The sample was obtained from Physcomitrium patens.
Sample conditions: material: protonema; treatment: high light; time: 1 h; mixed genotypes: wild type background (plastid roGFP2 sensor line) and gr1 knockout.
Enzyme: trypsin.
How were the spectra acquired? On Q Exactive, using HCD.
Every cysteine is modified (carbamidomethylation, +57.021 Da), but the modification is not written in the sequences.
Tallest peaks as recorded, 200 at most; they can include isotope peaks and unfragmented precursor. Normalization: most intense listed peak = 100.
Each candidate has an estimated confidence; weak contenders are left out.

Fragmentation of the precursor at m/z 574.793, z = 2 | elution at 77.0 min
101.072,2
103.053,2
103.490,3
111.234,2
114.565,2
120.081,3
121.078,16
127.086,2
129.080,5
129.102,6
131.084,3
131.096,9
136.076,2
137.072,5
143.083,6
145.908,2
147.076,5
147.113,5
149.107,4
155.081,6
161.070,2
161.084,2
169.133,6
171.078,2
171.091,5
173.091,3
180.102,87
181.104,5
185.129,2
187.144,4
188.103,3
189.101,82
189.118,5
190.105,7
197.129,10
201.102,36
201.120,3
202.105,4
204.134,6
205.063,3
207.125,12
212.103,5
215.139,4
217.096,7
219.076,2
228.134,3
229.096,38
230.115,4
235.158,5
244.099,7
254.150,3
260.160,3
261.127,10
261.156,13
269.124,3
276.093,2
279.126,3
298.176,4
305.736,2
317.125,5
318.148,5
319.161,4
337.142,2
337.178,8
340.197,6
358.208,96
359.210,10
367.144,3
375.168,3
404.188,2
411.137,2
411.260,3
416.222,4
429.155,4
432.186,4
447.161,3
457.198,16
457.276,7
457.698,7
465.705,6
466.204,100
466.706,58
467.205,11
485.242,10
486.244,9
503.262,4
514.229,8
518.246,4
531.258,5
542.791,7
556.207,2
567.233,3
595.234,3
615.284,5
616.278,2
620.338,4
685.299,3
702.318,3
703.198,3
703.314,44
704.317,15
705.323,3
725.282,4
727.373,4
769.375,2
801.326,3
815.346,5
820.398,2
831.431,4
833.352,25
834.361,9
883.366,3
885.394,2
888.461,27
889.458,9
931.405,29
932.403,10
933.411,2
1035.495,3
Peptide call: IM[+15.9949]GPNYVPGGK (near certain, 99%)
Mods: oxidation on M2
Molecular formula: C51H81N13O15S
Theoretical neutral mass: 1147.5696 Da
Intensity explained: 21%
Backbone bonds with an ion: 9 of 10
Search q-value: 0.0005
Stretches of unproven order: P4-N5
Fragment assignments: 147.11 is y1 | 204.13 is y2 | 261.16 is y3 | 358.21 is y4 | 457.28 is y5 | 620.34 is y6 | 831.43 is y8 | 416.22 is y8^2 | 888.46 is y9 | 1035.50 is y10 | 518.25 is y10^2 | 261.13 is b2 | 318.15 is b3 | 129.10 is y1-H2O | 340.20 is y4-H2O | 197.13 is b2-CH4SO | 254.15 is b3-CH4SO | 727.37 is b7-CH4SO | 542.79 is parent-CH4SO^2 | 136.08 is imm. Y | 359.21 is y4 M+1 | 889.46 is y9 M+1